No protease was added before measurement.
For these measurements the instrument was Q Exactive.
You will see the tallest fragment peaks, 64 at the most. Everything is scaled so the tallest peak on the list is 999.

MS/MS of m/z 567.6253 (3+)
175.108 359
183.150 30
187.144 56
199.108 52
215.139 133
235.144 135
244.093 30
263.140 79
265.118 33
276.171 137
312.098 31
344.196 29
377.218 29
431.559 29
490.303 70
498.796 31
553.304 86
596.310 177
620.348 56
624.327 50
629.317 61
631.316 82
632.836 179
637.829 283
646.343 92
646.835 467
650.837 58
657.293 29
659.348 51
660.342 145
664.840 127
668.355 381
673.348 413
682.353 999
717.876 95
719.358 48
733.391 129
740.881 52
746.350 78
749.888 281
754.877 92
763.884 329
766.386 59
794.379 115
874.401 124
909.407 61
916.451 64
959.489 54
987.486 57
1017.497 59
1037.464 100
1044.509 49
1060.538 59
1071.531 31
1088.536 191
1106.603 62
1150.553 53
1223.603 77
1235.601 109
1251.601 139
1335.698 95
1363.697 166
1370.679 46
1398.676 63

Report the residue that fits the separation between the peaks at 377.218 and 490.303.
Taking the difference yields 113.085, in agreement with leucine or isoleucine (L/I), residue mass 113.084.

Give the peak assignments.
  175.108 y2 +VG
  276.171 b2 +KF
  377.218 b3 +T
  490.303 b4 +L
  733.391 b6 +QD
  596.310 b10²⁺
  646.835 b11²⁺ +T
  1363.697 b12 +A
  682.353 b12²⁺
  763.884 b13²⁺ +Y
  959.489 b8-NH3
  1060.538 b9-NH3
  637.829 b11-H2O²⁺
  673.348 b12-H2O²⁺
  754.877 b13-H2O²⁺
  1335.698 a12
  187.144 int TL-CO
  215.139 int TL
  235.144 int YV-CO
  244.093 int QD
  263.140 int YV

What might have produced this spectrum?
KFTLQDSRTNTAYVG 99%

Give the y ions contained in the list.
y2.